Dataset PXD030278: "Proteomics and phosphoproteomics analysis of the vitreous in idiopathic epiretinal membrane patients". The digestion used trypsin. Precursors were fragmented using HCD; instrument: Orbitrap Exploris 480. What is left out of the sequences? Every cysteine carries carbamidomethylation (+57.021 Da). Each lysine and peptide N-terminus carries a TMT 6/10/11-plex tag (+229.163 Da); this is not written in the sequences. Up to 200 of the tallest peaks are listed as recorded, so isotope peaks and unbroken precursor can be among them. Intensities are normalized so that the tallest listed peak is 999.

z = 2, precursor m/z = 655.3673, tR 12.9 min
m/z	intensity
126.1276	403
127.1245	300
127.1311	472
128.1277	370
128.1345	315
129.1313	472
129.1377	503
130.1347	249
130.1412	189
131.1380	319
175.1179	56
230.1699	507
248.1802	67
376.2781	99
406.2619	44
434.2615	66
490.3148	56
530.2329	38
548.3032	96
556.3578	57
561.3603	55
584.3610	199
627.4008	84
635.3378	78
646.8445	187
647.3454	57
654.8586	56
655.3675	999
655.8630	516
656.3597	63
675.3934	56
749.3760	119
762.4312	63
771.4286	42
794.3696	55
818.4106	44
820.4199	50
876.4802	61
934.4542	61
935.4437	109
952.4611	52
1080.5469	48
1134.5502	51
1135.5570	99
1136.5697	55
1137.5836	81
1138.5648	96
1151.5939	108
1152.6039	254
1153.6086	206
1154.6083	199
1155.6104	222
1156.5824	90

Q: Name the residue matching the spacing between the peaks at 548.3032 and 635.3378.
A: That is a gap of 87.0346, so it matches serine (S) (residue mass 87.0320).

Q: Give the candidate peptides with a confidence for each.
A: GFNSNANK (0.99)

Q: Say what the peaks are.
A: reporter at 126.1276; reporter at 127.1245; reporter at 127.1311; reporter at 128.1277; reporter at 128.1345; reporter at 129.1313; reporter at 129.1377; reporter at 130.1347; reporter at 130.1412; reporter at 131.1380; whole tag at 230.1699; y1 at 376.2781; a2 at 406.2619; b2 at 434.2615; y2 at 490.3148; b3 at 548.3032; y3 at 561.3603; b4 at 635.3378; parent-NH3++ at 646.8445; parent-NH3++ M+1 at 647.3454; parent++ at 655.3675; parent++ M+1 at 655.8630; parent++ M+2 at 656.3597; y4 at 675.3934; b5 at 749.3760; y5 at 762.4312; b6 at 820.4199; y6 at 876.4802; b7 at 934.4542